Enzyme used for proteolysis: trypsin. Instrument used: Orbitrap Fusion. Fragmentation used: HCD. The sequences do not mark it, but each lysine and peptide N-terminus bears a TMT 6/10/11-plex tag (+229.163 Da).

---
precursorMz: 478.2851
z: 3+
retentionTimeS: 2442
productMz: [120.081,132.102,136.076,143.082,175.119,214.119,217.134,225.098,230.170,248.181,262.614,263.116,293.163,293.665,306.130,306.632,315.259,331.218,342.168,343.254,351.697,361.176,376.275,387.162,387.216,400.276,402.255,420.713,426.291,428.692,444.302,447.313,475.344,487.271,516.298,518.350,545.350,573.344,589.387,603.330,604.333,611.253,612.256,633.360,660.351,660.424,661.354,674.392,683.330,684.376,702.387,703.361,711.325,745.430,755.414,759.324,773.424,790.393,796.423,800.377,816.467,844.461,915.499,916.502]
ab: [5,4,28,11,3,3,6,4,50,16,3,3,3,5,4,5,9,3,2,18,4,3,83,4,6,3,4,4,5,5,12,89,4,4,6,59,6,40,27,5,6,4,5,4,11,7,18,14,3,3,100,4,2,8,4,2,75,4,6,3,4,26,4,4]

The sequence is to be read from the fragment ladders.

Since the precursor at m/z 478.2851 has charge 3+, its neutral mass is 1431.833 Da.

y ladder (C-terminus first), start = water + proton (19.018):
y1 376.275: +357.257 = K(+229.16)
y2 447.313: +71.038 = A
y3 518.350: +71.037 = A
y4 589.387: +71.037 = A
y5 660.424: +71.037 = A
From the last y ion to the whole peptide (MH+): 772.42 = a gap that this step does not resolve

Reading the b ions from the N-terminus, with a proton (1.007) as the start:
b1 343.254: +342.247 = L/I with the terminal +229.16
b2 444.302: +101.048 = T
b3 573.344: +129.042 = E
b4 702.387: +129.043 = E
b5 773.424: +71.037 = A
b6 844.461: +71.037 = A
b7 915.499: +71.038 = A
Whole peptide (MH+, less water) minus the last b ion: 499.33 = a gap that this step does not resolve

ITEEAAAAAK, calculated mass 1431.834 Da, is the peptide that was matched. Telling L from I takes more than these masses.

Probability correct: 99%
Identified fragments:
143.082  int. AA
214.119  int. AAA
230.170  tag ion
315.259  a1
343.254  b1
376.275  y1
426.291  b2-H2O
444.302  b2
447.313  y2
518.350  y3
545.350  a3
573.344  b3
589.387  y4
660.424  y5
674.392  a4
684.376  b4-H2O
702.387  b4
745.430  a5
755.414  b5-H2O
773.424  b5
816.467  a6
844.461  b6
915.499  b7
916.502  b7 13C